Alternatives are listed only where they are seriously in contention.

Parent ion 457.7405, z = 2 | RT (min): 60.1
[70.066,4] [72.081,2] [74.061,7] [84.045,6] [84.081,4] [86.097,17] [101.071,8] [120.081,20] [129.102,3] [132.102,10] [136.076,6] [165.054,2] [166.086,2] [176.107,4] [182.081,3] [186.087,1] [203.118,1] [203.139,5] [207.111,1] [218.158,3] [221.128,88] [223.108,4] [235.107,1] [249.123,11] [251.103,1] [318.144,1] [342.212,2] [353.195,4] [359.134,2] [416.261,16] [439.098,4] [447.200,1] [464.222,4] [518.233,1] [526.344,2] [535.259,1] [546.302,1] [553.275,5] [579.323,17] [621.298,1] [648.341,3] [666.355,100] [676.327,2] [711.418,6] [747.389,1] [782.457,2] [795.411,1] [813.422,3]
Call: TFSYGRAL - firm, 99%
Mods: none
Chemical formula: C42H63N11O12
Monoisotopic mass: 913.4658 Da
Error: +0.7 ppm
Explained intensity: 81%
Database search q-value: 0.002
Neutral mass: 913.466 Da
Stretches of unproven order: G5-R6
Fragment assignments: a1+ (74.061), L/I immonium (86.097), F immonium (120.081), y1+ (132.102), Y immonium (136.076), y2+ (203.139), int FS-CO (207.111), a2+ (221.128), int SY-CO (223.108), int FS (235.107), b2+ (249.123), int SY (251.103), b3-H2O+ (318.144), y3-NH3+ (342.212), y4+ (416.261), int SYGR (464.222), y5+ (579.323), y6-H2O+ (648.341), y6+ (666.355), y7-H2O+ (795.411), y7+ (813.422)

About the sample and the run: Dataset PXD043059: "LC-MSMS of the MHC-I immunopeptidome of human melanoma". In terms of species, the sample is from Homo sapiens. Sample conditions: extract: MHC class I immunoprecipitated peptides. Was there a digestion step? No, the peptides were measured without protease treatment. Acquisition was done on orbitrap.